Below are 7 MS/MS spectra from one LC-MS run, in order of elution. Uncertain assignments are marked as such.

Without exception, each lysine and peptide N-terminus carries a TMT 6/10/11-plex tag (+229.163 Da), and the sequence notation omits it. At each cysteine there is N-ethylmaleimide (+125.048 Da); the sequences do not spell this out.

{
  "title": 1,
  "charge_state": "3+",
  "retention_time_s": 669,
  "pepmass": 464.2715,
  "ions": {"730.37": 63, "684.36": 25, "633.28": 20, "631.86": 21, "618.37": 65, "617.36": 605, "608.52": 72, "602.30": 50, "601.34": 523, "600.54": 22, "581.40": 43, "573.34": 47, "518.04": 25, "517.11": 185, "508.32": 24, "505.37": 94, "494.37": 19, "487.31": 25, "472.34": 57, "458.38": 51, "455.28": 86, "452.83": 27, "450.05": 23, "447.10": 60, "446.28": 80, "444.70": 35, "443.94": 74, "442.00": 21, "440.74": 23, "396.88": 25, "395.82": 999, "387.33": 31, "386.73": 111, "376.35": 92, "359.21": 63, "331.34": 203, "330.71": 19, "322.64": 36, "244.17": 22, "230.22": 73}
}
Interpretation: no reliable match
Observed mass: 1389.793 Da

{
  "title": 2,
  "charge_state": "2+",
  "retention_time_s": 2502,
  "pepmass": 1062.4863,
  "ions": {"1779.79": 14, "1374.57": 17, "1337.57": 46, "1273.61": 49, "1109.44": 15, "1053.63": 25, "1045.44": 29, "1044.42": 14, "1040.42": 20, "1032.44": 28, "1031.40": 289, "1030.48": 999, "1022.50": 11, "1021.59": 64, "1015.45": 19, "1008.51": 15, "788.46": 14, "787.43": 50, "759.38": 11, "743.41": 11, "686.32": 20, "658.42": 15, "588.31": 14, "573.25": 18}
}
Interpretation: DCLTPMGM(+15.99)TSENVAER, probability 85%
Explained intensity: 8%
Bond coverage: 5 of 15
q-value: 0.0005
Protein match: 3-ketoacyl-CoA thiolase A, peroxisomal (Acaa1a, Q921H8)
Position in protein: 176-191
Observed mass: 2122.958 Da
Peaks accounted for: 573.25 b2 | 588.31 y5 | 686.32 b3 | 1015.45 b6 | 1053.63 precursor-18^2 | 1337.57 y12

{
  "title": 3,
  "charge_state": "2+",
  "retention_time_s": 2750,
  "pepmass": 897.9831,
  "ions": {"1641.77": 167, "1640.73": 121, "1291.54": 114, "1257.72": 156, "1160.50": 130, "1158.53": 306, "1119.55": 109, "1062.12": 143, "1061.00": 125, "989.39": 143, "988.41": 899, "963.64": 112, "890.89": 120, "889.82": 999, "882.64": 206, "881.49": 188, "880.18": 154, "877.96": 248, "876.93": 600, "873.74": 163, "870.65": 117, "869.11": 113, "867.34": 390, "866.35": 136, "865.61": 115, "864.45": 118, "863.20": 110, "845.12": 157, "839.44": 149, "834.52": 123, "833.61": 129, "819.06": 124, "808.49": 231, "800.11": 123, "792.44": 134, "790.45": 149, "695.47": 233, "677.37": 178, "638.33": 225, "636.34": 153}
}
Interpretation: QETNMVNLMEK, probability 30%
Observed mass: 1793.952 Da
Peaks accounted for: 636.34 y3 | 833.61 b5 | 889.82 precursor-17^2

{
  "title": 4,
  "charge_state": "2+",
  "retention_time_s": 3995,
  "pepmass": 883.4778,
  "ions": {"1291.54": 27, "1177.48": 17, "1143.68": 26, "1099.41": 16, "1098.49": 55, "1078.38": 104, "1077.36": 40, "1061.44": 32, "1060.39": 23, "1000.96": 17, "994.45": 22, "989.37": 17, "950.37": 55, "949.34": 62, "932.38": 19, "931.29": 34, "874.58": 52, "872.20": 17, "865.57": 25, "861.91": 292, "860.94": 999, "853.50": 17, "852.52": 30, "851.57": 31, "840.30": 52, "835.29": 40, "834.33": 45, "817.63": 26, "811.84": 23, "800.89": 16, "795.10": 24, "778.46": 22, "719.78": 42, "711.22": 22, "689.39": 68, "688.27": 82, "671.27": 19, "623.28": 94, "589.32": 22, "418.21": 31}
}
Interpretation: unassigned
Observed mass: 1764.941 Da

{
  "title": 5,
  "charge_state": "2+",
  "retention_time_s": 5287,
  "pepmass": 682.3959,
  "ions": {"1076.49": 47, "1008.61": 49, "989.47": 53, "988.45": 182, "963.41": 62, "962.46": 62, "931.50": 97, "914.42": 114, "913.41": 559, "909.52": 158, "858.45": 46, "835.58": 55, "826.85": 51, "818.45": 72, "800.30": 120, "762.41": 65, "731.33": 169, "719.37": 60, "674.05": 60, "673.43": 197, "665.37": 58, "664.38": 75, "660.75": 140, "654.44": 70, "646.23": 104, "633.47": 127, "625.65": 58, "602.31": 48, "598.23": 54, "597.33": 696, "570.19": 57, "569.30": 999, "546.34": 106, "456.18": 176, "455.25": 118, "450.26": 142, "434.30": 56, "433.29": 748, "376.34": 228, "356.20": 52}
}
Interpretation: GWEERTK, probability 25%
Observed mass: 1362.777 Da
Peaks accounted for: 376.34 y1 | 455.25 b2-18 | 456.18 b2-17 | 602.31 b3 | 633.47 y3 | 673.43 precursor-18^2 | 731.33 b4 | 762.41 y4 | 988.45 b6 | 989.47 b6 13C

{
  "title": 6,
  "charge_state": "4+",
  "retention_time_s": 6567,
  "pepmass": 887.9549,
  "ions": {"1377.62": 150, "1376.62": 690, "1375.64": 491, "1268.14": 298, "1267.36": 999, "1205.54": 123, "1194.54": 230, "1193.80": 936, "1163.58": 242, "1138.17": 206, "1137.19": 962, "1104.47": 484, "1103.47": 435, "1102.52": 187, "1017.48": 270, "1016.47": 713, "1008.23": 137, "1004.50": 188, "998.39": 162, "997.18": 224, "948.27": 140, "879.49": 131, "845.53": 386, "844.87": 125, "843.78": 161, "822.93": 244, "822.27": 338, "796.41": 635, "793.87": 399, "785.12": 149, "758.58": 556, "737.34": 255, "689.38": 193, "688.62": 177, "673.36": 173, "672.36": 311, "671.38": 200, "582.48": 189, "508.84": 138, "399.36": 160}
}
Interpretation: DLLNKVDSDNLCTEEIFPTEGAGTDLR, probability 90%
Explained intensity: 45%
Bond coverage: 7 of 26
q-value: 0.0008
Protein match: NADH-ubiquinone oxidoreductase 75 kDa subunit, mitochondrial (Ndufs1, Q91VD9)
Position in protein: 356-382
Observed mass: 3547.790 Da
Peaks accounted for: 508.84 y10^2 | 582.48 y11^2 | 671.38 y7-18 | 672.36 b8^2 or y7-17 | 689.38 y7 | 843.78 b11^2 | 1008.23 b13^2 | 1016.47 y10 | 1017.48 y10 13C | 1103.47 y19^2 | 1137.19 b15^2 | 1163.58 y11 | 1193.80 b16^2 | 1267.36 b17^2

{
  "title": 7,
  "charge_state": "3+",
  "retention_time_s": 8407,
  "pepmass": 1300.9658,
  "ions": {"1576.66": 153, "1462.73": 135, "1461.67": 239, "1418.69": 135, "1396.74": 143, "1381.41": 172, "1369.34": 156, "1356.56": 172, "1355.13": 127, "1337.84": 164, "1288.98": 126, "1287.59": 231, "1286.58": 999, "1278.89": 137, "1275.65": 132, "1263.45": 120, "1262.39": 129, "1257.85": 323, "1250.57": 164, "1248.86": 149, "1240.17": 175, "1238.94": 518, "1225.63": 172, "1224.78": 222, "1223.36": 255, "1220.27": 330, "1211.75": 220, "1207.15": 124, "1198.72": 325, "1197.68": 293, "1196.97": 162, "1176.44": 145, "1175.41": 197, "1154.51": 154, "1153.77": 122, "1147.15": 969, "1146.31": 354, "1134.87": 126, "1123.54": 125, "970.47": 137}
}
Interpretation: no peptide assigned
Observed mass: 3899.876 Da

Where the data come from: The biological material was derived from Mus musculus. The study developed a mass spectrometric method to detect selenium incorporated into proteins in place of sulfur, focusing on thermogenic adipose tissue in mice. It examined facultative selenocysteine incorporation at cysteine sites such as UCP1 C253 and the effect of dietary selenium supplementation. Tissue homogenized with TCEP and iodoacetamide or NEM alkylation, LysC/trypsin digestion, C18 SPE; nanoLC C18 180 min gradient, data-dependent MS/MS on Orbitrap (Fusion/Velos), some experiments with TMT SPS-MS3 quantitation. Protein digestion was performed with trypsin. Instrument used: LTQ Orbitrap Velos. Fragmentation used: CID. Fragment tolerance: 0.5 m/z.